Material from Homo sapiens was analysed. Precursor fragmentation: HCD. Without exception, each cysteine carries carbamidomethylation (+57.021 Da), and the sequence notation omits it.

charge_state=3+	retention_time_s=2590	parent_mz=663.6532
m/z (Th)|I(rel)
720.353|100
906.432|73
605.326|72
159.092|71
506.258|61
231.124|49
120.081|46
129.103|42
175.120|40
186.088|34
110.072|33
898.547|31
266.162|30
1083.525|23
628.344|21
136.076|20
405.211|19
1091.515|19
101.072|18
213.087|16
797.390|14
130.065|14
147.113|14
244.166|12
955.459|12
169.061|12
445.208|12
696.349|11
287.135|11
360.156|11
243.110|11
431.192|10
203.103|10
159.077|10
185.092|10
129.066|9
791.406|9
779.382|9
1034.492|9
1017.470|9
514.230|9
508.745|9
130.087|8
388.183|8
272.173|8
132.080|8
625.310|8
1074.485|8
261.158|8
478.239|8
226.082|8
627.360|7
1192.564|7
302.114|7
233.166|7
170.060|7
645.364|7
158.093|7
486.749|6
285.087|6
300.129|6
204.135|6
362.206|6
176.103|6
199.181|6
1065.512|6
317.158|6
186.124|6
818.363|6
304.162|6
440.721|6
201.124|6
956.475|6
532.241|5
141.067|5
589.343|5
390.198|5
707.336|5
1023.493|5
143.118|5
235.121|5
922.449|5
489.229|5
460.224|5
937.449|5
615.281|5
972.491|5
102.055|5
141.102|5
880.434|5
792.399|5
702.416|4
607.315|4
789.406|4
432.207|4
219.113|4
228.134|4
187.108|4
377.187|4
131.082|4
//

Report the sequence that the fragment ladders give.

The precursor has m/z 663.6532 and charge 3+, which gives a neutral mass of 1987.938 Da.

From the C-terminus, the y series, with water plus one proton (19.018) as its origin:
y1 175.120: +156.102 = R
y2 304.162: +129.042 = E
y3 405.211: +101.049 = T
y4 506.258: +101.047 = T
y5 605.326: +99.068 = V
y6 720.353: +115.027 = D
y7 906.432: +186.079 = W
y8 1034.492: +128.060 = Q
y9 1091.515: +57.023 = G
y10 1192.564: +101.049 = T
The gap from the last y ion to the whole peptide (MH+) is 796.38, which corresponds to a gap, not read here

b-ion ladder, read starting at the N-terminus, from a single proton (1.007):
b2 266.162: +265.155 = maybe H + K; order not shown
b4 478.239: +212.077 = maybe D + P; order not shown
b5 625.310: +147.071 = F
b6 696.349: +71.039 = A
b7 797.390: +101.041 = T
b9 955.459: +158.069 = maybe A + S, or G + T; order not shown
b10 1083.525: +128.066 = Q

So far the sequence reads <265.155><212.077>FATTGQWDVTTER, with masses in place of the unread parts.

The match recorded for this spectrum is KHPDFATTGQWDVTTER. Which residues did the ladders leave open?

- KH: calculated 265.154, observed 265.155
- PD: calculated 212.080, observed 212.077
Whole peptide: calculated 1987.939 Da, measured 1987.938.

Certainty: firm, 99%
Identified fragments: imm Q (101.072), imm E (102.055), imm H (110.072), imm F (120.081), internal-TG-CO (131.082), internal-TG-H2O (141.067), y1-NH3 (158.093), internal-TG (159.077), imm W (159.092), y1 (175.120), internal-PD-CO (185.092), internal-GQ (186.088), internal-VT (201.124), internal-TT (203.103), internal-PD (213.087), internal-FA (219.113), internal-HP (235.121), b2 (266.162), y2-NH3 (287.135), internal-WD (302.114), y2 (304.162), internal-PDF (360.156), y3-NH3 (388.183), b7-H2O++ (390.198), y3 (405.211), internal-PDFA (431.192), b8-H2O++ (440.721), y7-NH3++ (445.208), b4 (478.239), y4-NH3 (489.229), y4 (506.258), y8-H2O++ (508.745), internal-PDFAT (532.241), y5 (605.326), b5 (625.310), b6 (696.349), y6 (720.353), b7-H2O (779.382), b7 (797.390), b8-H2O (880.434), y7 (906.432), b9-H2O (937.449), b9 (955.459), y8-NH3 (1017.470), y8 (1034.492), b10-H2O (1065.512), y9-NH3 (1074.485), b10 (1083.525), y9 (1091.515), y10 (1192.564)